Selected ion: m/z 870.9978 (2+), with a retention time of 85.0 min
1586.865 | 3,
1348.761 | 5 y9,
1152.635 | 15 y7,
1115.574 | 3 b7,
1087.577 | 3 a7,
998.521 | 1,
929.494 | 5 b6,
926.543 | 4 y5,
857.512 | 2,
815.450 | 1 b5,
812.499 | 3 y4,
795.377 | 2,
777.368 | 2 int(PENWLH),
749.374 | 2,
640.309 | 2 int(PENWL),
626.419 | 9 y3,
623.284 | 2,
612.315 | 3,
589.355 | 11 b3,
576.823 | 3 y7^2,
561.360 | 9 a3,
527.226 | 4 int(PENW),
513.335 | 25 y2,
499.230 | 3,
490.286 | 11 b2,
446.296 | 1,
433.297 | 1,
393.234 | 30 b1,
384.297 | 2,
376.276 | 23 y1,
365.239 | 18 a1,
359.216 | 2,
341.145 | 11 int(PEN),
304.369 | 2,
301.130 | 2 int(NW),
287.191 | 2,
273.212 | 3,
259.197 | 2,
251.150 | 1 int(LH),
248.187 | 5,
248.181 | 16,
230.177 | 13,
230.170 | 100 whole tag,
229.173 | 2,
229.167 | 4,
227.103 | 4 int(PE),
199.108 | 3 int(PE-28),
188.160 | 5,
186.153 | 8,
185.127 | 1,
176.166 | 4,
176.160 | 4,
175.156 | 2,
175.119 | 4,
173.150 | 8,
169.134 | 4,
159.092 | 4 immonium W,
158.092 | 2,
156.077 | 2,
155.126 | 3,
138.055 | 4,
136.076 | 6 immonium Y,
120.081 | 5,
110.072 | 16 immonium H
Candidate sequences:
  [TMT6plex]-YPVPENWLHK[TMT6plex] - secure, 99%
Modifications: a TMT 6/10/11-plex tag on the N-terminus and a TMT 6/10/11-plex tag on K10 | Elemental formula: C78[13C]8H127N17[15N]2O19 | Calculated mass: 1739.9765 Da | Mass error: +2.6 ppm | Intensity explained: 72% | Bond coverage: 8 of 9 | Organism: Homo sapiens | Measured neutral mass: 1739.981 Da

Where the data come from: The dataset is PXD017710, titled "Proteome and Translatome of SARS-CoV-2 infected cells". The material is from Homo sapiens. Sample conditions: run type: fraction series; material: cells; fraction: 6. The digesting enzyme was trypsin. Instrument = Q Exactive HF; fragmentation = HCD.